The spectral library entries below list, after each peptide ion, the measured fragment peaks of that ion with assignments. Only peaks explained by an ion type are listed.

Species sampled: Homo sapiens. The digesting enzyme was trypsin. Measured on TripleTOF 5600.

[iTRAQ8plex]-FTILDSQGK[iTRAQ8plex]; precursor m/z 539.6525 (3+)
{305.212, 44%} "whole tag";
{424.281, 16%} "a_1";
{451.313, 54%} "y_1";
{452.280, 61%} "b_1";
{508.336, 100%} "y_2";
{525.334, 8%} "a_2";
{535.315, 79%} "b_2-H2O";
{553.326, 42%} "b_2";
{619.364, 15%} "y_3-NH3";
{638.419, 9%} "a_3";
{648.403, 29%} "b_3-H2O";
{666.411, 60%} "b_3";
{723.430, 8%} "y_4";
{779.497, 11%} "b_4";
{894.515, 10%} "b_5"
Confidence in the match: confident, 99%